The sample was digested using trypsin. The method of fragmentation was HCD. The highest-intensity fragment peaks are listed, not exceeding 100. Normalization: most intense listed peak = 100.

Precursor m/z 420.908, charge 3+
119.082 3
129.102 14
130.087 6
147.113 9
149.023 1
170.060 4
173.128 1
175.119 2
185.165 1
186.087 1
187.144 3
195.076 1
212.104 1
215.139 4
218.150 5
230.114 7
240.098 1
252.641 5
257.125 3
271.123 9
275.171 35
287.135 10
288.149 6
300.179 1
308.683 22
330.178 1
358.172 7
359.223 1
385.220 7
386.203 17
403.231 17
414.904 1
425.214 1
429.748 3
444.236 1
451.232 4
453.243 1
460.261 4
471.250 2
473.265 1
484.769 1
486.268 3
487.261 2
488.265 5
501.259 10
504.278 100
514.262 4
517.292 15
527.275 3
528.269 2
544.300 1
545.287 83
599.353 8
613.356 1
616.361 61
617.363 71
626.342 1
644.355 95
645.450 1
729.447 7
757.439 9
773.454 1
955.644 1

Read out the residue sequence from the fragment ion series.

The precursor has m/z 420.908 and charge 3+, which gives a neutral mass of 1259.702 Da.

From a start of water plus a proton (19.018), the y ions read from the C-terminal end:
y1 147.113: +128.095 = K
y2 218.150: +71.037 = A
y3 275.171: +57.021 = G
y4 403.231: +128.060 = Q
y5 504.278: +101.047 = T
y6 617.363: +113.085 = L/I
y? 773.454: +156.091 = possibly R, or G + V
Whole peptide (MH+) minus the last y ion: 487.26 = a gap of unknown composition

Reading the b ions from the N-terminus, with a proton (1.007) as the start:
b2 288.149: +287.142 = possibly M + R, or T + W
b4 488.265: +200.116 = possibly L/I + S, or T + V
b5 545.287: +57.022 = G
b6 644.355: +99.068 = V
b7 757.439: +113.084 = L/I

Sequence with mass gaps: [287.142][200.116]GVLTQGAK. L = Leu or Ile.

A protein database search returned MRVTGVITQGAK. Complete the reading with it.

MR accounts for the 287.142 gap (calc. 287.142).
VT accounts for the 200.116 gap (calc. 200.116).
Peptide mass: 1259.702 Da (calculated).

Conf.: 99%
Ions assigned:
129.102  y1-H2O
130.087  y1-NH3
147.113  y1
186.087  int(QG)
187.144  int(IT-CO)
212.104  int(TQ-H2O)
215.139  int(IT)
218.150  y2
230.114  int(TQ)
252.641  y5²⁺
257.125  int(QGA)
271.123  b2-NH3
275.171  y3
287.135  int(TQG)
288.149  b2
300.179  y6-H2O²⁺
358.172  int(TQGA)
359.223  a3
385.220  y4-H2O
386.203  y4-NH3
403.231  y4
414.904  prec-H2O³⁺
429.748  b8²⁺
484.769  b9-H2O²⁺
486.268  y5-H2O
488.265  b4
504.278  y5
517.292  a5
527.275  b5-H2O
545.287  b5
599.353  y6-H2O
616.361  a6
617.363  y6
626.342  b6-H2O
644.355  b6
729.447  a7
757.439  b7
773.454  y8